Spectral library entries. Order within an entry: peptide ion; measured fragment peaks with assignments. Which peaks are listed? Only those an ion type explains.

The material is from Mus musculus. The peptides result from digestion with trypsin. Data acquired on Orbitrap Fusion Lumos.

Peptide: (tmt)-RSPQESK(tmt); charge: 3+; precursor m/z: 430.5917
193.640 (14) "b1(2+)"
230.171 (100) "tag ion"
376.277 (54) "y1"
414.233 (11) "b5(2+)"
456.278 (74) "b2-17"
463.309 (60) "y2"
553.331 (8) "b3-17"
570.358 (19) "b3"
574.339 (9) "y3-18"
592.352 (34) "y3"
681.390 (18) "b4-17"
703.388 (50) "y4-17"
817.462 (8) "y5"
Confidence: near certain, 99%

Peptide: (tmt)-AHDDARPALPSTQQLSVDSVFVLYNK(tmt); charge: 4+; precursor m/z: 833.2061
120.081 (40) "immonium F"
136.076 (14) "immonium Y"
159.113 (16) "int(SV-28)"
187.108 (15) "int(SV)"
203.067 (7) "int(DS)"
219.150 (16) "int(VF-28)"
230.171 (78) "tag ion"
247.144 (12) "int(VF)"
273.213 (6) "a1"
284.125 (11) "int(SVD-18)"
301.208 (10) "b1"
302.135 (8) "int(SVD)"
376.277 (45) "y1"
438.267 (7) "b2"
448.235 (7) "b6(2+)"
473.293 (11) "y2-17"
490.320 (76) "y2"
532.279 (9) "b8(2+)"
553.294 (17) "b3"
573.299 (8) "b14(3+)"
573.634 (9) "b14(3+) 13C"
588.821 (77) "b9(2+)"
653.383 (100) "y3"
668.321 (52) "b4"
671.858 (11) "b11-18(2+)"
680.863 (22) "b11(2+)"
722.382 (16) "b12-18(2+)"
731.388 (25) "b12(2+)"
766.467 (50) "y4"
773.404 (7) "b20(3+)"
786.412 (7) "b13-18(2+)"
786.910 (7) "b13-17(2+)"
795.417 (52) "b13(2+)"
859.446 (78) "b14(2+)"
865.536 (20) "y5"
915.988 (23) "b15(2+)"
916.489 (34) "b15(2+) 13C"
950.498 (30) "b16-18(2+)"
950.999 (44) "b16-17(2+)"
959.504 (16) "b16(2+)"
1012.604 (22) "y6"
1058.047 (6) "b18-17(2+)"
1066.551 (19) "b18(2+)"
1067.052 (30) "b18(2+) 13C"
1101.062 (19) "b19-18(2+)"
1101.563 (41) "b19-17(2+)"
1159.606 (7) "b20(2+)"
1176.632 (9) "b9"
Confidence: near certain, 99%